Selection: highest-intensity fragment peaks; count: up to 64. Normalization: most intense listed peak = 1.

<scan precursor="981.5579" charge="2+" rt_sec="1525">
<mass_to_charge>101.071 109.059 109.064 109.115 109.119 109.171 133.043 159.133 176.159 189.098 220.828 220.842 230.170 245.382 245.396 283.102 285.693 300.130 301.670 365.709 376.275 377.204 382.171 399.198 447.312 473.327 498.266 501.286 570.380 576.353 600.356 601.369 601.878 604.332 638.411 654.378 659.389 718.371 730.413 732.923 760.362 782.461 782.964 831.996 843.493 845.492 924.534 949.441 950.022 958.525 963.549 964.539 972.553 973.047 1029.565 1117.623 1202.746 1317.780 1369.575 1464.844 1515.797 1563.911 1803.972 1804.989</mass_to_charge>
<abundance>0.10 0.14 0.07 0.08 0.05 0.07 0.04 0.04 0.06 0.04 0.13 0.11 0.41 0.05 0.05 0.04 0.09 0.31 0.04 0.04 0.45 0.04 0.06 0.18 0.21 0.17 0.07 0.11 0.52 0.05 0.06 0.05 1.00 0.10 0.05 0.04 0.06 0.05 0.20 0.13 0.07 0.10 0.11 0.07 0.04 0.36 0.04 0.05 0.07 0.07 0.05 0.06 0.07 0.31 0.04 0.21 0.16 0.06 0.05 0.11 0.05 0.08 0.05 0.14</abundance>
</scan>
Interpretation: NGQVVFDK(+229.16)PATEAK(+229.16) [99%]
PTMs: a TMT 6/10/11-plex tag on K8 and a TMT 6/10/11-plex tag on K14; Molecular formula: C82[13C]8H146N20[15N]2O26; Calculated monoisotopic mass: 1961.0988 Da; Mass error: +1.3 ppm; Bonds covered: 10 of 13; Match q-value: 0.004; Neutral mass: 1961.101 Da; Stretches of unproven order: G2-Q3, P9-T11
Annotated peaks:
376.28 → y(1)
447.31 → y(2)
576.35 → y(3)
845.49 → y(6)
1202.75 → y(7)
601.88 → y(7)^2
1317.78 → y(8)
659.39 → y(8)^2
1464.84 → y(9)
732.92 → y(9)^2
1563.91 → y(10)
782.46 → y(10)^2
832.00 → y(11)^2
924.53 → y(13)^2
300.13 → b(3)
399.20 → b(4)
498.27 → b(5)
760.36 → b(7)
1117.62 → b(8)
1515.80 → b(12)
283.10 → b(3)-NH3
382.17 → b(4)-NH3
972.55 → precursor-H2O^2
973.05 → precursor-NH3^2
101.07 → imm. Q
230.17 → intact tag
782.96 → y(10)^2 iso1

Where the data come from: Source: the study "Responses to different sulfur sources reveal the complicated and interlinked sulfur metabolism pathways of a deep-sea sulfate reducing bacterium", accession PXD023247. The biological material was derived from Oceanidesulfovibrio marinus. The enzyme used for digestion was trypsin. For these measurements the instrument was Q Exactive Plus and fragmentation was done by HCD.